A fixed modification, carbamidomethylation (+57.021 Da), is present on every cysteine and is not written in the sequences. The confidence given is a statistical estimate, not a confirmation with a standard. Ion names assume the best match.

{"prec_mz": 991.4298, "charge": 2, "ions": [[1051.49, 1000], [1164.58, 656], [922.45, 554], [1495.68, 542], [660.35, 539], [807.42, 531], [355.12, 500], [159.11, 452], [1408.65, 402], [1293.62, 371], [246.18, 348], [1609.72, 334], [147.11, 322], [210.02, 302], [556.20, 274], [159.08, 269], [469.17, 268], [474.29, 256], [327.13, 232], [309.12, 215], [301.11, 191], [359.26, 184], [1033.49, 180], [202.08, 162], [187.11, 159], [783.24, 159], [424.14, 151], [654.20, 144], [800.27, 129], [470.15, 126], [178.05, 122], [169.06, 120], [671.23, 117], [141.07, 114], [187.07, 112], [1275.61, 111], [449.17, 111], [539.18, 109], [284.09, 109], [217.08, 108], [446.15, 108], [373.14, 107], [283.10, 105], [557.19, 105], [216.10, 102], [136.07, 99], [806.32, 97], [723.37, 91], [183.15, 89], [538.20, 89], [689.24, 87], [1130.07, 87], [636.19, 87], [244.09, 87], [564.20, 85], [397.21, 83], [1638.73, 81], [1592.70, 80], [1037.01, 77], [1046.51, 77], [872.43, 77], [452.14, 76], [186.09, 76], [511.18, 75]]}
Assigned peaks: no ion series assigned
Peptide: unassigned
Observed mass: 1980.845 Da

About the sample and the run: Taxonomy: Arabidopsis thaliana. Digestion of the proteins employed trypsin.